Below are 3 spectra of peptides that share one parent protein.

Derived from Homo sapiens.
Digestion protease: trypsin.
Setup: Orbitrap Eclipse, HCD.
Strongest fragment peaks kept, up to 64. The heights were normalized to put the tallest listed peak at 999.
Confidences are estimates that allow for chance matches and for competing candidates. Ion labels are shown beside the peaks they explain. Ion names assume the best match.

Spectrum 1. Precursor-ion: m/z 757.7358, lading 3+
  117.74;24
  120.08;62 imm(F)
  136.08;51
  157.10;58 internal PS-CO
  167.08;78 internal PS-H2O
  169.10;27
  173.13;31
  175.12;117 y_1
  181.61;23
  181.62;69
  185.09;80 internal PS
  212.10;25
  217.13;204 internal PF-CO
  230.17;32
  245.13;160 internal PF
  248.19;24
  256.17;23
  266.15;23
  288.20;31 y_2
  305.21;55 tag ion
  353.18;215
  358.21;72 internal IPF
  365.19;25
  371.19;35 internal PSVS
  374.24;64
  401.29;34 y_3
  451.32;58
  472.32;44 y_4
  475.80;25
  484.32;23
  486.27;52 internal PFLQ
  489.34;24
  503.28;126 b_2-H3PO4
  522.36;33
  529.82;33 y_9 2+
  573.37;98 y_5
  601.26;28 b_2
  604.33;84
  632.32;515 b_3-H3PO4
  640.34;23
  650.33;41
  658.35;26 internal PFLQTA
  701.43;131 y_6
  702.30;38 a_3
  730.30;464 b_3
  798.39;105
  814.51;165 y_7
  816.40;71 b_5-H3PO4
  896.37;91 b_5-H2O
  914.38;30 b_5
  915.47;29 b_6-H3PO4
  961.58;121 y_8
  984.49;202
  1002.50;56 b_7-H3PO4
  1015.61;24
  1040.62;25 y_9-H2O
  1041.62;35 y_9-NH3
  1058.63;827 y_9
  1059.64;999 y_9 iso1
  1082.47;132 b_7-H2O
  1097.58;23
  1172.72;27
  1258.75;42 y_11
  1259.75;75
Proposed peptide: (+304.21)-S(+79.97)EEPSVSIPFLQTALLR - almost certain, 99%

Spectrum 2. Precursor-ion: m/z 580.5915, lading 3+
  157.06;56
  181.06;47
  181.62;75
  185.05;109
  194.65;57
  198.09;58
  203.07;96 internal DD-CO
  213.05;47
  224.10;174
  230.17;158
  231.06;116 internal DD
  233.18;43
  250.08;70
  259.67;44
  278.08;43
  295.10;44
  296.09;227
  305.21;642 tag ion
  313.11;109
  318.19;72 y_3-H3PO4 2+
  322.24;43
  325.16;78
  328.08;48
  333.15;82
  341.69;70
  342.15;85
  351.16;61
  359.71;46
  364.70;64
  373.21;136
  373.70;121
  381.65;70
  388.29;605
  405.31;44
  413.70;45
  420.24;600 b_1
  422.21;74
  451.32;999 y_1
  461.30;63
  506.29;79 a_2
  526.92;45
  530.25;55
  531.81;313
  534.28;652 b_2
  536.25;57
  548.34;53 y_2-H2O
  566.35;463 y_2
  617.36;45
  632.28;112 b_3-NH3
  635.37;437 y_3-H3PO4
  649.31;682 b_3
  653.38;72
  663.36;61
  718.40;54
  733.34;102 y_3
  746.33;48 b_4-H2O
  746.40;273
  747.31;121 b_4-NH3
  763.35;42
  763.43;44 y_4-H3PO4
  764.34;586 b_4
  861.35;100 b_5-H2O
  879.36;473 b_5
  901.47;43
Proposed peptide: (+304.21)-DNDDDQS(+79.97)DK(+304.21) - almost certain, 99%

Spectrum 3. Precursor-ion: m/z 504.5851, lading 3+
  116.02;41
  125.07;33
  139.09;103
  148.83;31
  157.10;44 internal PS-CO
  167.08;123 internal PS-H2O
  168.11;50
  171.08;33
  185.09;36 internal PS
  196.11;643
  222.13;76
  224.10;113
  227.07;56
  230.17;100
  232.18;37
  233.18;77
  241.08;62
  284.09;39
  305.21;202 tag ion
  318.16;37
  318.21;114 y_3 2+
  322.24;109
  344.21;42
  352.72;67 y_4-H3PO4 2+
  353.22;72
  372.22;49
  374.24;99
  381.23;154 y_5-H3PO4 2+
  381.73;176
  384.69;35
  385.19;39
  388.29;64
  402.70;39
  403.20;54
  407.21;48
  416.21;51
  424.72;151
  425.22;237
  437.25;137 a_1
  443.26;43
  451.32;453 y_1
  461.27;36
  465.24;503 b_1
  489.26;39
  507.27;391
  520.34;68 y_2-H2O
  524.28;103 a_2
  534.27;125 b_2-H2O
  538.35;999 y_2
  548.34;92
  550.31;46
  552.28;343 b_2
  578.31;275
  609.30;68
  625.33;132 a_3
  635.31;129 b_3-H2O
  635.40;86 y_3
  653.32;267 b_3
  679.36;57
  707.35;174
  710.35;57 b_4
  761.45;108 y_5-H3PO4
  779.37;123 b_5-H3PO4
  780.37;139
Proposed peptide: (+304.21)-C(+57.02)STGS(+79.97)PSK(+304.21) - almost certain, 99%

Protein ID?
Centrosomal protein of 170 kDa (CEP170, Q5SW79).